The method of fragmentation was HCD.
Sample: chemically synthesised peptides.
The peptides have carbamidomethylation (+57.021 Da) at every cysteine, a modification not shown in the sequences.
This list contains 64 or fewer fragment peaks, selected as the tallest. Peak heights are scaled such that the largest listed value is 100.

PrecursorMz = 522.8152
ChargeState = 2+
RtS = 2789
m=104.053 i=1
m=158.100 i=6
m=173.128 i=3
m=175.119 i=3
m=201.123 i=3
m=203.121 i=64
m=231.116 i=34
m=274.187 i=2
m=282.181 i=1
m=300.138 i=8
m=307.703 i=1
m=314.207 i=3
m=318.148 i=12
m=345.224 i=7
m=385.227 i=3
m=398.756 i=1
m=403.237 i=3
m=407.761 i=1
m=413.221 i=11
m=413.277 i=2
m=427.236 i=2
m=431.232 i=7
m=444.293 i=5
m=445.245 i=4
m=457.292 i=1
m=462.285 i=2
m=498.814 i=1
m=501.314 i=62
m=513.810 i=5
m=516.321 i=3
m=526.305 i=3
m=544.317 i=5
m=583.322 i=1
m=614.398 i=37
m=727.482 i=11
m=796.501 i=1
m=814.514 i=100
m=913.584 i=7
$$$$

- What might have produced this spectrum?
  MVSLLGVAVR, 0.99

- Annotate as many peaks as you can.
    104.05 imm. M
  173.13 SL-CO internal
  175.12 y1
  201.12 SL internal
  203.12 a2
  231.12 b2
  274.19 y2
  300.14 b3-H2O
  307.70 y6^2
  314.21 SLL internal
  318.15 b3
  345.22 y3
  398.76 y8-H2O^2
  403.24 a4
  407.76 y8^2
  413.22 b4-H2O
  413.28 VSLL internal
  431.23 b4
  444.29 y4
  457.29 y9^2
  501.31 y5
  513.81 parent-H2O^2
  516.32 a5
  526.31 b5-H2O
  544.32 b5
  583.32 b6-H2O
  614.40 y6
  727.48 y7
  796.50 y8-H2O
  814.51 y8
  913.58 y9

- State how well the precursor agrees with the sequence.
  Computed m/z 522.8153, giving -0.3 ppm error.

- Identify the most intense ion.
  m/z 814.514 represents y8, namely the last 8 residues (SLLGVAVR), charge 1+.